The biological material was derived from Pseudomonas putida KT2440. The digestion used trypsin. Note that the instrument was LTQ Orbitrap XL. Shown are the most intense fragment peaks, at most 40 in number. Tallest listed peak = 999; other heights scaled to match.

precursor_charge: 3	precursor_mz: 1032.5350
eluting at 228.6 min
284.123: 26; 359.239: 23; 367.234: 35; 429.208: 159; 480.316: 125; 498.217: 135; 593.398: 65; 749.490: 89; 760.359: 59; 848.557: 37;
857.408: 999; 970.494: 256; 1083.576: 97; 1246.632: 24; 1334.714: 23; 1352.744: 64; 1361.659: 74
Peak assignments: y3 359.239 | y7 760.359 | y8 857.408 | y8++ 429.208 | y9 970.494 | y10 1083.576 | y11 1246.632 | y12 1361.659 | b5 480.316 | b6 593.398 | b8 749.490 | b9 848.557 | b14 1352.744 | int(PEG) 284.123 | int(GIPV) 367.234 | int(PEGVD) 498.217
Suggested sequence: LGIPVIGVVDTNSSPEGVDYIIPGNDDAIR
Match probability: 0.90
PTMs: none; Backbone bonds with an ion: 12 of 29; Source protein: Small ribosomal subunit protein uS2 (rpsB, Q88MI0); Position in protein: 179-208; Protein's organism: Pseudomonas putida; Neutral mass: 3094.583 Da; Order not shown by the fragments: L1-V5, G7-V8, D10-S14, P15-V18, G24-D27, A28-R30